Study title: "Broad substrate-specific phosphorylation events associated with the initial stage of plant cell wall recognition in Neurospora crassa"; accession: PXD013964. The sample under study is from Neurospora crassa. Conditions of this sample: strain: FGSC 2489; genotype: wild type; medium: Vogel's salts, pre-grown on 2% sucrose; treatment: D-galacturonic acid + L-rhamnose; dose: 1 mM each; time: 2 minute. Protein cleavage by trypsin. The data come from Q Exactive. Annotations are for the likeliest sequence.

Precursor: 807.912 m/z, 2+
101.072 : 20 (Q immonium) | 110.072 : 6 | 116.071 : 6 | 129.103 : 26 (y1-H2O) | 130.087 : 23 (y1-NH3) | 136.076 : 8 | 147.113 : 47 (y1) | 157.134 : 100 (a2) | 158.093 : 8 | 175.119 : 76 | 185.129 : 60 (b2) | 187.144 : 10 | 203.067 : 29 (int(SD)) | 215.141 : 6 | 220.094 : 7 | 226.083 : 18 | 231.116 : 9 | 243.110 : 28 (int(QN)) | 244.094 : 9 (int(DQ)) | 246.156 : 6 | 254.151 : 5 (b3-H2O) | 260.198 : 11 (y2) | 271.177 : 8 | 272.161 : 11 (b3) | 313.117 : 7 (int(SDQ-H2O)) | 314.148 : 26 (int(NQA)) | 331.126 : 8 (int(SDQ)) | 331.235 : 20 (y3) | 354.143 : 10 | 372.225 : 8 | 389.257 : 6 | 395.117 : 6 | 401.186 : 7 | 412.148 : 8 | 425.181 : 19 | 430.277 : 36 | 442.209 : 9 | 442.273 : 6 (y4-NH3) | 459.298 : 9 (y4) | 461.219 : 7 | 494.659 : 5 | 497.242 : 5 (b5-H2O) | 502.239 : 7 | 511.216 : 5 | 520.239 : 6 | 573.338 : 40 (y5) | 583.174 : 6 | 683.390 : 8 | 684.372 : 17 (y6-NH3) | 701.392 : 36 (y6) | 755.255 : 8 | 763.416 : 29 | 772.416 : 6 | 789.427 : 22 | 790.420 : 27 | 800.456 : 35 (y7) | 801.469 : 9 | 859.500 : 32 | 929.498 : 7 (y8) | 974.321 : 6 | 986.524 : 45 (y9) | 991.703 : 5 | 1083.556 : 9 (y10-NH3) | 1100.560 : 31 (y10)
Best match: ALSDQNGEVQNQAIK - very strong
Modifications: none | Elemental formula: C66H111N21O26 | Calculated monoisotopic mass: 1613.8009 Da | Explained intensity: 59% | Cleavages seen: 12 of 14 | Protein: Cullin binding protein CanA (NCU08875, V5IKW9) | Residues: 65-79 | Neutral mass: 1613.809 Da | Residues the ladder does not order: A1-L2, D4-Q5